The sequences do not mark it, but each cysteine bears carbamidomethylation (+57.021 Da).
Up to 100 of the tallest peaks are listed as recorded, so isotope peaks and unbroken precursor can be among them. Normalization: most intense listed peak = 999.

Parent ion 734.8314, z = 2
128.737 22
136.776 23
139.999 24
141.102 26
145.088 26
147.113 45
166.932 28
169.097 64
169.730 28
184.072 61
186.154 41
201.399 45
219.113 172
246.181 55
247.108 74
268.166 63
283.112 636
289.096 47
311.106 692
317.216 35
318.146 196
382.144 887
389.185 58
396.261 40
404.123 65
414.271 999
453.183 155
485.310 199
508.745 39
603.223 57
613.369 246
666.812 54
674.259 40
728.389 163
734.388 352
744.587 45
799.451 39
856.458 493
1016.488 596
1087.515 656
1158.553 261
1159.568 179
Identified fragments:
y1: 147.113
y2: 246.181
y3: 317.216
y4: 414.271
y5: 485.310
y7: 613.369
y8: 728.389
y10: 856.458
y11: 1016.488
y11++: 508.745
y12: 1087.515
y13: 1158.553
b2: 311.106
b3: 382.144
b4: 453.183
y4-H2O: 396.261
b2-CH4SO: 247.108
b3-CH4SO: 318.146
b4-CH4SO: 389.185
a2: 283.112
int. AP-CO: 141.102
int. AP: 169.097
int. PAV: 268.166
int. ACG: 289.096
int. CGAD: 404.123
What it could be:
1. M[Oxidation]YAACGADGAAPAVK	99%
Chemical formula: C61H97N17O21S2; Theoretical neutral mass: 1467.6486 Da; Precursor mass error: -0.3 ppm; Matched intensity: 85%; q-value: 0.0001; Species: Trichoplusia ni

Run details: Species in the dataset: Spodoptera frugiperda and Trichoplusia ni. The sample: strain: High Five; material: cells; extract: tryptic peptides, high pH reversed-phase prefractionated; method: MaxQuant Andromeda peak list, HCD FTMS. Proteins were proteolysed with trypsin. Charge deconvolution was applied to those fragments whose charge was readable.